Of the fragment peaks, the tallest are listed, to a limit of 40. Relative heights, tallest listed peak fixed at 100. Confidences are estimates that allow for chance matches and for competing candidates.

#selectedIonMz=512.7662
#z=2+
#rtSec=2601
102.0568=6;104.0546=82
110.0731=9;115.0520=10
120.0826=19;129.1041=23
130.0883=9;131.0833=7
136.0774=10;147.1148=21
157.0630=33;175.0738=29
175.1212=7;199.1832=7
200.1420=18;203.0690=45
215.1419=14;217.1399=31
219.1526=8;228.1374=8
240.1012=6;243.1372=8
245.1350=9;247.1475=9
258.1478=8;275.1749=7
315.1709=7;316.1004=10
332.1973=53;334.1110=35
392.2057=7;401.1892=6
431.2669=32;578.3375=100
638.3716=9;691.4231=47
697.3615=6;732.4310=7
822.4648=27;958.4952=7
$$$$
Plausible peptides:
- SDMIFVGQK 99%
Precursor error: +11.6 ppm | Matched intensity: 78% | Bonds covered: 7 of 8 | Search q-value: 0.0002 | Neutral mass: 1023.518 Da
Peaks accounted for: 147.1148: y1, 275.1749: y2, 332.1973: y3, 431.2669: y4, 578.3375: y5, 691.4231: y6, 822.4648: y7, 203.0690: b2, 334.1110: b3, 129.1041: y1-H2O, 130.0883: y1-NH3, 258.1478: y2-NH3, 315.1709: y3-NH3, 316.1004: b3-H2O, 175.0738: a2, 217.1399: internal MI-CO, 219.1526: internal FV-CO, 245.1350: internal MI, 247.1475: internal FV, 392.2057: internal MIF, 104.0546: Imm-M, 120.0826: Imm-F

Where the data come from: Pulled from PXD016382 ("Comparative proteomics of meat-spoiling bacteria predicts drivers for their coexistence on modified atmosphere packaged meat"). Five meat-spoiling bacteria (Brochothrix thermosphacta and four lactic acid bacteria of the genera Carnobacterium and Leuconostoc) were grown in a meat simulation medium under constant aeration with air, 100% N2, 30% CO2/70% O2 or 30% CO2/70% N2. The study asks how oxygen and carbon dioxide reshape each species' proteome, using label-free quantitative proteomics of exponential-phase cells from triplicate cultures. Recorded for this sample: material: bacterial cells; medium: meat simulation medium; time: exponential growth phase. Protease: trypsin. For these measurements the instrument was Q Exactive HF-X and fragmentation was done by HCD.